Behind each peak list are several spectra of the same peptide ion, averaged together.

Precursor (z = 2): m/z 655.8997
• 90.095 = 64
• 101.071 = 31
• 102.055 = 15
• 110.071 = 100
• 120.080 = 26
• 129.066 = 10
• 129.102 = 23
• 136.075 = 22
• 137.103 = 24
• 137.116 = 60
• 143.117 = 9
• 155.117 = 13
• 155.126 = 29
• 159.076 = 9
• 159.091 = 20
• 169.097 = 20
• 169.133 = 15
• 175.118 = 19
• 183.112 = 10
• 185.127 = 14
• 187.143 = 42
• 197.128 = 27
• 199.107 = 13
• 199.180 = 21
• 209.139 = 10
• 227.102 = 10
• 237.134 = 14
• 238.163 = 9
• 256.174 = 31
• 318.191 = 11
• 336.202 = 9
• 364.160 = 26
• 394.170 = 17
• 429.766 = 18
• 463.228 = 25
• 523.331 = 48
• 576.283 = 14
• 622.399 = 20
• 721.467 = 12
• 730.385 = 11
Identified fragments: Imm-H (110.071), y1-H2O (137.116), y5 (523.331), y2 (256.174), y1 (155.126), int. PEH (364.160), int. PEHV (463.228), a2 (199.180), y6 (622.399), y8 2+ (429.766), Imm-E (102.055), y7 (721.467), int. HVV (336.202), y2-H2O (238.163)
Top candidate: ILPEHVVPAVTK[+8.0142]
Assignment confidence: 99%
PTMs: a heavy SILAC label on K12
Molecular formula: C55[13C]6H103N13[15N]2O16
Monoisotopic mass: 1309.7849 Da
Matched intensity: 46%
Cleavages seen: 6 of 11
Source protein: Oligopeptidase A (prlC, P27298)
Location: 17-28

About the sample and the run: Sample source (organism): Escherichia coli. Ion dissociation was performed by HCD.